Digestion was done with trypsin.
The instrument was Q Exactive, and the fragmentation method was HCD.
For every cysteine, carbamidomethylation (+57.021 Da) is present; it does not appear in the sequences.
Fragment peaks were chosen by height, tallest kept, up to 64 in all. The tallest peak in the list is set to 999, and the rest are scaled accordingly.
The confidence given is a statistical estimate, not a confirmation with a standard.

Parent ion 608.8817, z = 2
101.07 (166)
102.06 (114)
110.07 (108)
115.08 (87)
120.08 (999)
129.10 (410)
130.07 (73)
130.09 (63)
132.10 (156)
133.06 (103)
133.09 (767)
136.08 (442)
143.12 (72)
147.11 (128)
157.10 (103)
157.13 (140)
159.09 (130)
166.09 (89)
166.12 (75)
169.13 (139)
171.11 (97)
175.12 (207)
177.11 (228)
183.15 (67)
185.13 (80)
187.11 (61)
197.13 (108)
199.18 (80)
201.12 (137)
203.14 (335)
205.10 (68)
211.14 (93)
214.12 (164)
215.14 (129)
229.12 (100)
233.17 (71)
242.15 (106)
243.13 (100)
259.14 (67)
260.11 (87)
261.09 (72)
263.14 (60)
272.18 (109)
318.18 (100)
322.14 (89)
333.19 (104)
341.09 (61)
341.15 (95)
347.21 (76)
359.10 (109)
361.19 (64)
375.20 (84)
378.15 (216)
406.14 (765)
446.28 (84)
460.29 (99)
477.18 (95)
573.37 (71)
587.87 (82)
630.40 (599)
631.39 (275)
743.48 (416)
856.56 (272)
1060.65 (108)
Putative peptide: GVGFLIGLLATR
How sure: very strong, 99%
Elemental formula: C57H97N15O14; Calculated mass: 1215.7339 Da; Precursor error: +12.2 ppm; Intensity explained: 36%; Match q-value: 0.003; Observed mass: 1215.749 Da; Specificity: one end was not made by the enzyme; Stretches of unproven order: G1-V2, A10-T11
Annotation: 120.08 (F immonium) | 129.10 (a2) | 157.10 (b2) | 175.12 (y1) | 214.12 (b3) | 259.14 (y2-NH3) | 318.18 (int. GFL) | 333.19 (a4) | 347.21 (y3) | 361.19 (b4) | 460.29 (y4) | 573.37 (y5) | 630.40 (y6) | 743.48 (y7) | 856.56 (y8) | 1060.65 (y10)